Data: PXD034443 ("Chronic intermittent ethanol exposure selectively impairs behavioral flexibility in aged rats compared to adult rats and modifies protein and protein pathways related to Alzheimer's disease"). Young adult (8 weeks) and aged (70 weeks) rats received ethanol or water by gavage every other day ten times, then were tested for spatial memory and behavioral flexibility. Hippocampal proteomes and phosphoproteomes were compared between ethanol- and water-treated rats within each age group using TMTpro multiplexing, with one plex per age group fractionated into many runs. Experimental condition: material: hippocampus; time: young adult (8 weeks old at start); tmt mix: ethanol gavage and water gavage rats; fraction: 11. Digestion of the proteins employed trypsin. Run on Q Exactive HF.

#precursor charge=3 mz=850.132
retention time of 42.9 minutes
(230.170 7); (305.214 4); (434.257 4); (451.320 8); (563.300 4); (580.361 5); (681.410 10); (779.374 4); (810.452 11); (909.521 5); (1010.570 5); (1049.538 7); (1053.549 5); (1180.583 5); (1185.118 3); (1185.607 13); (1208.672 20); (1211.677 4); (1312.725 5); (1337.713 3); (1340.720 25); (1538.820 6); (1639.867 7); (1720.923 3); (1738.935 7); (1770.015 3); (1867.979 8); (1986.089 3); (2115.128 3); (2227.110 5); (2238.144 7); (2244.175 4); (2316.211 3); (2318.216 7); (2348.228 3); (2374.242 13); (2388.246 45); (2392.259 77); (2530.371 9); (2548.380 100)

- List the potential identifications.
  (+304.21)-EESEK(+304.21)EPTTVETEK(+304.21), probability 99%

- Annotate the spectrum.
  [(305.21, "cleaved tag"), (434.26, "b1"), (451.32, "y1"), (563.30, "b2"), (580.36, "y2"), (681.41, "y3"), (779.37, "b4"), (810.45, "y4"), (909.52, "y5"), (1010.57, "y6"), (1049.54, "b13^2"), (1208.67, "y8"), (1211.68, "b5"), (1312.73, "a6"), (1337.71, "y9"), (1340.72, "b6"), (1538.82, "b8"), (1639.87, "b9"), (1720.92, "b10-H2O"), (1738.94, "b10"), (1770.02, "y10"), (1867.98, "b11"), (1986.09, "y12"), (2115.13, "y13"), (2548.38, "prec")]

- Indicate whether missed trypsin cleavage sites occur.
  Yes; the enzyme missed 1, after K5.